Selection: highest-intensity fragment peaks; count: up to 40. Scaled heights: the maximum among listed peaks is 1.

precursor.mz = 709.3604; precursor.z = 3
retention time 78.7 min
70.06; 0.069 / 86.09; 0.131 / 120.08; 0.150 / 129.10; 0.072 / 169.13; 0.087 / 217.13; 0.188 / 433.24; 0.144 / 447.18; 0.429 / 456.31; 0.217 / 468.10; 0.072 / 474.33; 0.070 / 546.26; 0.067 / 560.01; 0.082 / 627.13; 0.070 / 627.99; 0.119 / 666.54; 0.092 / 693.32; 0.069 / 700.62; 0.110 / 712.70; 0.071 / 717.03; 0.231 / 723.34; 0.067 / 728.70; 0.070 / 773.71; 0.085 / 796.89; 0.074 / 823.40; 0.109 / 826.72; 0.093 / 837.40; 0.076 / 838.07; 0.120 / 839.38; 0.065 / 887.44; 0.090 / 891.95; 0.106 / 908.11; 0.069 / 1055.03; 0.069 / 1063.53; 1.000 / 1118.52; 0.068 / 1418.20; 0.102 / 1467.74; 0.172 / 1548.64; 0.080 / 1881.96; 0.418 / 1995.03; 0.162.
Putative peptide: MLVDSIGDIIISNDGATILK with a calcium ion in place of two protons (+37.947 Da); the site is not settled 0.40 or another sequence or form 0.60
Neutral mass: 2125.059 Da
Explained peaks:
70.06; 0.069 "n/a" / 86.09; 0.131 "n/a" / 120.08; 0.150 "n/a" / 129.10; 0.072 "n/a" / 169.13; 0.087 "n/a" / 217.13; 0.188 "a2" / 433.24; 0.144 "n/a" / 447.18; 0.429 "n/a" / 456.31; 0.217 "y4-H2O" / 468.10; 0.072 "n/a" / 474.33; 0.070 "y4" / 546.26; 0.067 "b5" / 560.01; 0.082 "n/a" / 627.13; 0.070 "n/a" / 627.99; 0.119 "y18+++" / 666.54; 0.092 "n/a" / 693.32; 0.069 "n/a" / 700.62; 0.110 "n/a" / 712.70; 0.071 "n/a" / 717.03; 0.231 "n/a" / 723.34; 0.067 "n/a" / 728.70; 0.070 "n/a" / 773.71; 0.085 "n/a" / 796.89; 0.074 "n/a" / 823.40; 0.109 "n/a" / 826.72; 0.093 "n/a" / 837.40; 0.076 "n/a" / 838.07; 0.120 "n/a" / 839.38; 0.065 "n/a" / 887.44; 0.090 "n/a" / 891.95; 0.106 "y17++" / 908.11; 0.069 "n/a" / 1055.03; 0.069 "n/a" / 1063.53; 1.000 "n/a" / 1118.52; 0.068 "n/a" / 1418.20; 0.102 "n/a" / 1467.74; 0.172 "y14" / 1548.64; 0.080 "n/a" / 1881.96; 0.418 "y18" / 1995.03; 0.162 "y19".

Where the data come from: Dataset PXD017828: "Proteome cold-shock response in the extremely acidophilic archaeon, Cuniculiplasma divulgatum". The analysed material came from Cuniculiplasma divulgatum. The sample: strain: S5 (JCM 30642T); material: cells; medium: modified DSMZ medium 88. Digestion protease: trypsin.